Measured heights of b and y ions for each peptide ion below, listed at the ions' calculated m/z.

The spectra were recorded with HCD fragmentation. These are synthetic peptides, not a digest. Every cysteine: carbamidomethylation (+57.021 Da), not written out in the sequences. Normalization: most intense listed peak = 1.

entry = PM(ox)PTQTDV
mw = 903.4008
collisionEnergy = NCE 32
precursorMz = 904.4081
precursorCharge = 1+
ProductMz	height	annotation
660.320	1.00	y6
245.095	0.63	b2
443.196	0.12	b4
462.219	0.10	y4
571.254	0.10	b5
787.329	0.10	b7
672.302	0.05	b6
233.113	0.04	y2
334.161	0.04	y3
807.355	0.04	y7
563.267	0.03	y5

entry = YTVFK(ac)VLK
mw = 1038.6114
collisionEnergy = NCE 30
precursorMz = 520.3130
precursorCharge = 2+
ProductMz	height	annotation
775.508	1.00	y6
676.439	0.64	y5
876.555	0.46	y7
265.118	0.29	b2
529.371	0.15	y4
147.113	0.13	y1
260.197	0.09	y2
388.257	0.06	y6^2
359.265	0.03	y3

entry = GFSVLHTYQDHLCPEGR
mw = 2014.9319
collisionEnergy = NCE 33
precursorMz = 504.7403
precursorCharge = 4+
ProductMz	height	annotation
618.266	1.00	y5
458.236	0.95	y4
688.307	0.74	y11^2
731.350	0.56	y6
504.893	0.51	y12^3
232.140	0.44	y2
756.836	0.43	y12^2
604.621	0.41	y15^3
637.783	0.30	y10^2
205.097	0.25	b2
434.708	0.23	y7^2
542.588	0.22	y13^3
868.409	0.21	y7
813.378	0.16	y13^2
983.436	0.13	y8
504.282	0.11	b5
556.251	0.09	y9^2
492.222	0.08	y8^2
1274.558	0.08	y10
175.119	0.07	y1
1111.495	0.07	y9
575.611	0.06	y14^3
1375.606	0.06	y11
292.129	0.05	b3
229.622	0.04	y4^2
309.637	0.04	y5^2
361.183	0.04	y3
366.179	0.04	y6^2

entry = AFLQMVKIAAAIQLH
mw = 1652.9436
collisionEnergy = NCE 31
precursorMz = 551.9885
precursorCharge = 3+
ProductMz	height	annotation
718.426	1.00	y13^2
156.077	0.82	y1
219.113	0.82	b2
652.378	0.61	y6
723.415	0.52	y7
661.884	0.50	y12^2
581.341	0.44	y5
597.855	0.44	y11^2
510.303	0.38	y4
269.161	0.37	y2
690.364	0.29	b6
397.219	0.26	y3
482.801	0.26	y9^2
836.499	0.26	y8
964.594	0.18	y9
591.296	0.16	b5
332.197	0.15	b3
931.543	0.14	b8
532.335	0.11	y10^2
791.961	0.10	y14^2
818.459	0.10	b7
460.255	0.09	b4
409.733	0.07	b7^2
1002.581	0.07	b9
1063.662	0.06	y10
255.655	0.05	y4^2
291.174	0.03	y5^2
466.275	0.03	b8^2
1073.618	0.03	b10
1194.703	0.03	y11
326.692	0.02	y6^2
501.794	0.02	b9^2
1144.655	0.02	b11

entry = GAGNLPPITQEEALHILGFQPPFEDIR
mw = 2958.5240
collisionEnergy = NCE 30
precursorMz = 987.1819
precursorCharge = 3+
ProductMz	height	annotation
1274.166	1.00	y22^2
873.446	0.55	y7
288.203	0.35	y2
1205.595	0.26	y10
413.214	0.23	b5
1318.679	0.22	y11
1225.639	0.15	y21^2
300.130	0.13	b4
1001.505	0.08	y8
1148.573	0.08	y9
1431.763	0.08	y12
1568.822	0.08	y13
776.394	0.06	y6
1120.571	0.06	y19^2
129.066	0.05	b2
175.119	0.05	y1
437.227	0.05	y7^2
510.267	0.04	b6
1330.708	0.04	y23^2
784.915	0.03	y13^2
1177.113	0.03	y20^2
403.230	0.01	y3
532.273	0.01	y4
821.433	0.01	b16^2

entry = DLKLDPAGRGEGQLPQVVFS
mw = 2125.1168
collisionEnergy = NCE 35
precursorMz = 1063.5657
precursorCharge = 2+
ProductMz	height	annotation
838.442	1.00	b16^2
585.324	0.91	b5
470.297	0.56	b4
887.976	0.49	b17^2
357.213	0.44	b3
725.886	0.40	b14^2
676.366	0.31	y6
253.118	0.27	y2
1450.765	0.24	b14
774.412	0.22	b15^2
937.510	0.22	b18^2
669.344	0.19	b13^2
1541.807	0.13	y15
229.118	0.11	b2
1337.681	0.10	b13
1152.601	0.09	b11
810.436	0.06	b8
966.537	0.06	b9
1011.044	0.06	b19^2
1209.622	0.04	b12
352.187	0.03	y3
451.255	0.03	y4
682.377	0.03	b6
1373.717	0.03	y13

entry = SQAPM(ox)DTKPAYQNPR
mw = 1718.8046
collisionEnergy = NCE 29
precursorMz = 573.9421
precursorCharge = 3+
ProductMz	height	annotation
717.346	1.00	y12^2
752.864	0.79	y13^2
216.098	0.74	b2
845.426	0.51	y7
287.135	0.26	b3
423.217	0.13	y7^2
668.819	0.11	y11^2
677.337	0.07	y5
537.788	0.06	y9^2
514.273	0.05	y4
595.302	0.05	y10^2
748.374	0.04	y6
973.521	0.04	y8
1074.569	0.04	y9
272.172	0.03	y2
386.215	0.03	y3
487.264	0.02	y8^2
747.298	0.01	b7

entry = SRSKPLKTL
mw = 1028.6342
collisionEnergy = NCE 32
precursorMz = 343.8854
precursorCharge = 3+
ProductMz	height	annotation
459.267	1.00	b4
244.140	0.69	b2
361.245	0.46	y3
286.194	0.34	y5^2
331.172	0.32	b3
669.404	0.32	b6
399.253	0.27	b7^2
132.102	0.22	y1
474.329	0.20	y4
233.150	0.17	y2
278.664	0.17	b5^2
571.381	0.17	y5
335.206	0.09	b6^2
449.777	0.06	b8^2
556.320	0.03	b5

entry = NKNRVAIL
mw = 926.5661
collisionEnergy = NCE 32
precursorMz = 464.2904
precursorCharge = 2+
ProductMz	height	annotation
685.436	1.00	y6
683.395	0.92	b6
342.201	0.58	b6^2
132.102	0.34	y1
398.743	0.33	b7^2
796.479	0.33	b7
245.186	0.22	y2
407.269	0.16	y7^2
571.393	0.16	y5
513.289	0.13	b4
306.682	0.11	b5^2
813.531	0.09	y7
257.148	0.08	b4^2
243.145	0.07	b2
357.188	0.04	b3

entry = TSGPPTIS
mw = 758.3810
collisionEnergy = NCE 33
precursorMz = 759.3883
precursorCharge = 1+
ProductMz	height	annotation
514.287	1.00	y5
417.234	0.19	y4
541.262	0.12	b6
571.309	0.09	y6
654.346	0.08	b7
343.161	0.06	b4
440.214	0.06	b5
246.108	0.05	b3
219.134	0.02	y2

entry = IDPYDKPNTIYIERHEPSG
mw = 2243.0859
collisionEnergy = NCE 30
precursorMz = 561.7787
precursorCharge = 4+
ProductMz	height	annotation
672.666	1.00	y17^3
260.124	0.38	y3
229.118	0.36	b2
640.315	0.23	y16^3
756.876	0.22	y13^2
878.437	0.15	y15^2
711.008	0.12	y18^3
1087.517	0.12	y9
959.968	0.10	y16^2
544.262	0.08	y9^2
163.071	0.07	y2
585.960	0.06	y15^3
811.369	0.06	y7
820.923	0.06	y14^2
924.453	0.06	y8
341.667	0.04	y6^2
547.618	0.03	y14^3
619.316	0.03	b15^3
682.327	0.03	y6
389.167	0.02	y4
462.730	0.02	y8^2
600.804	0.01	y10^2

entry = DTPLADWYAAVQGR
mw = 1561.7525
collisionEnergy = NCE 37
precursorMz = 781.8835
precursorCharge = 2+
ProductMz	height	annotation
950.484	1.00	y8
764.405	0.89	y7
1136.548	0.84	y10
601.342	0.79	y6
1065.511	0.72	y9
530.305	0.40	y5
360.199	0.29	y3
459.267	0.25	y4
175.119	0.23	y1
232.140	0.21	y2
1249.632	0.21	y11
314.135	0.15	b3
1346.685	0.12	y12
217.082	0.10	b2
427.219	0.09	b4
498.256	0.06	b5
673.846	0.02	y12^2
799.362	0.02	b7
613.283	0.01	b6

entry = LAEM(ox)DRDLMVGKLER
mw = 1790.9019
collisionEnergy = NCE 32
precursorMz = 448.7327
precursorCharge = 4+
ProductMz	height	annotation
602.362	1.00	y5
701.430	0.44	y6
417.246	0.36	y3
560.280	0.29	y14^3
847.361	0.22	b7
175.119	0.18	y1
301.685	0.17	y5^2
351.219	0.15	y6^2
536.601	0.12	y13^3
545.341	0.11	y4
185.128	0.10	b2
739.876	0.09	y12^2
832.471	0.09	y7
304.162	0.08	y2
416.739	0.06	y7^2
608.845	0.06	y10^2
273.174	0.04	y4^2
473.281	0.04	y8^2
666.359	0.04	y11^2
804.398	0.04	y13^2
493.587	0.03	y12^3
424.184	0.02	b7^2
444.575	0.01	y11^3
960.445	0.01	b8